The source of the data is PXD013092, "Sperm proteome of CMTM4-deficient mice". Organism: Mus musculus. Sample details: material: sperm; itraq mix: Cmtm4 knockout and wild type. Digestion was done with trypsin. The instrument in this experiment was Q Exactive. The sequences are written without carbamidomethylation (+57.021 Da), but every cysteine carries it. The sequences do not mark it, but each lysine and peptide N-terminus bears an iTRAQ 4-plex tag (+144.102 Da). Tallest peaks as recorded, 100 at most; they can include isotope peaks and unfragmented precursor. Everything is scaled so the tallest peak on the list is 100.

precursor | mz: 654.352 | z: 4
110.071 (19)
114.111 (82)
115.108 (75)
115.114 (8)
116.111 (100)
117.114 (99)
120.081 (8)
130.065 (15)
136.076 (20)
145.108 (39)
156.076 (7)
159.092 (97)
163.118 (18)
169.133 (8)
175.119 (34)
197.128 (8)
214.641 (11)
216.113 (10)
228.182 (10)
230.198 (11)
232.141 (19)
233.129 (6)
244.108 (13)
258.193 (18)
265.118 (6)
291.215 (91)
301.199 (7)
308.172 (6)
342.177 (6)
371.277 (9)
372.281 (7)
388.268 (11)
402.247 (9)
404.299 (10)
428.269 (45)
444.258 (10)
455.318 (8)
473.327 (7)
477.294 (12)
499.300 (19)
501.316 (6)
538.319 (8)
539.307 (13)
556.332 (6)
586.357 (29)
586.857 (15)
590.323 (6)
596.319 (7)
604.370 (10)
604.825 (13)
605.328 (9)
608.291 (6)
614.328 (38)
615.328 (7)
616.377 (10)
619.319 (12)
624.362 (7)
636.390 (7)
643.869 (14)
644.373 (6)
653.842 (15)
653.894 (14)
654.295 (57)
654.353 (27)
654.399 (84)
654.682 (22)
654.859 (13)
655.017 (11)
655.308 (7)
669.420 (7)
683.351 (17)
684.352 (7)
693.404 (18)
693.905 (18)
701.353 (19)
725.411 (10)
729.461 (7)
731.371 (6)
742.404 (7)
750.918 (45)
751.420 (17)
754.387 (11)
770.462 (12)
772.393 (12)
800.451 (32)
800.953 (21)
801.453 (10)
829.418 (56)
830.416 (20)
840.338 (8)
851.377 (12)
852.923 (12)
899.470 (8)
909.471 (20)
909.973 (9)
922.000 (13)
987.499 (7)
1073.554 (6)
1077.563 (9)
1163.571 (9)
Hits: {"SPVADSAGWVDVDKETLQHK": 0.99}
Formula: C107[13C]9H184N29[15N]3O36; Calculated monoisotopic mass: 2613.3764 Da; Matched intensity: 64%; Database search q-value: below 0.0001; Taxon: Mus musculus; Observed mass: 2613.379 Da
Fragment matches: y1 = 291.215, y2(2+) = 214.641, y3 = 556.332, y4 = 669.420, y5 = 770.462, y7(2+) = 586.357, y8(2+) = 643.869, y9(2+) = 693.404, y10(2+) = 750.918, y11(2+) = 800.451, y13(2+) = 922.000, b1 = 232.141, b4 = 499.300, b5 = 614.328, b6 = 701.353, b7 = 772.393, b8 = 829.418, y3-18 = 538.319, y3-17 = 539.307, y10-17(2+) = 742.404, b5-18 = 596.319, b6-18 = 683.351, b7-18 = 754.387, a2 = 301.199, precursor(4+) = 654.353, int(PV-28) = 169.133, int(PV) = 197.128, int(GW-28) = 216.113, int(GW) = 244.108, int(KE) = 402.247, int(KETL) = 616.377, imm(H) = 110.071, imm(W) = 159.092, cleaved tag = 145.108, tag reporter = 114.111, tag reporter = 115.108, tag reporter = 115.114, tag reporter = 116.111, tag reporter = 117.114, y7(2+) 13C = 586.857, b5 13C = 615.328, y8(2+) 13C = 644.373, b6-18 13C = 684.352, y9(2+) 13C = 693.905, y10(2+) 13C = 751.420, y11(2+) 13C = 800.953, y11(2+) 13C2 = 801.453, b8 13C = 830.416